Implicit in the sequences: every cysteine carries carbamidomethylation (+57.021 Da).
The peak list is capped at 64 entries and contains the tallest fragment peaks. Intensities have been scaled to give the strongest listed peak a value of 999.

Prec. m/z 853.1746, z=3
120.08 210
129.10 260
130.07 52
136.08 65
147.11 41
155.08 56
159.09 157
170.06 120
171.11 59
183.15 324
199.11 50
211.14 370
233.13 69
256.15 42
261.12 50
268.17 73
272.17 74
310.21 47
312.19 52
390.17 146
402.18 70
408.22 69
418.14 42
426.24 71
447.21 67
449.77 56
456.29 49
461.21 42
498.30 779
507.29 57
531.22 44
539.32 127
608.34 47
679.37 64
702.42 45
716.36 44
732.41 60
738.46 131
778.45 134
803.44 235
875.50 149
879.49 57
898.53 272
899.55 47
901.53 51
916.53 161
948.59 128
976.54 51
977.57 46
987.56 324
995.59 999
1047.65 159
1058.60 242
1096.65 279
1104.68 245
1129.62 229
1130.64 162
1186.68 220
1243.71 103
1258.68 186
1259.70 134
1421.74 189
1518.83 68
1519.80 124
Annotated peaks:
- 147.11: y1 +K
- 702.42: y7
- 898.53: y9 +PV
- 449.77: y9++
- 995.59: y10 +P
- 498.30: y10++
- 1096.65: y11 +T
- 1243.71: y12 +F
- 738.46: b7
- 948.59: b9 +PL
- 1047.65: b10 +V
- 1104.68: b11 +G
- 129.10: y1-H2O
- 977.57: y10-H2O
- 901.53: y18-H2O++
- 608.34: b6-NH3
- 268.17: int. GPL
- 310.21: int. PLV
- 408.22: int. PPVN
- 426.24: int. PLSQ
- 507.29: int. PPVNV
- 539.32: int. PLSQI
- 120.08: imm. F
Candidate: AKPLSQIPLVGPLFTPPVNVTAVAK, 90%
Mods: none
Molecular formula: C121H201N29O31
Share of listed intensity explained: 47%
Cleavages seen: 10 of 24
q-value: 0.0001
Measured neutral mass: 2556.502 Da
Residues the ladder does not order: A1-I7, P8-L9, P12-L13, P17-V18, N19-A24
Probably mixed in: WPYEAAAIAFEAIPR, charge 2, m/z 852.94; its peaks: y2 272.17, b3 447.21, y4 456.29, y6 732.41, y8 916.53, y10 1058.60, y12 1258.68, y13 1421.74

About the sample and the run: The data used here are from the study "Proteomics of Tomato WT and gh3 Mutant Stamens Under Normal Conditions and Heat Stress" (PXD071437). Species sampled: Solanum lycopersicum. The sample: strain: Micro-Tom; material: stamens from 10 mm floral buds. The protease here was trypsin. What were the spectra measured on? Q Exactive.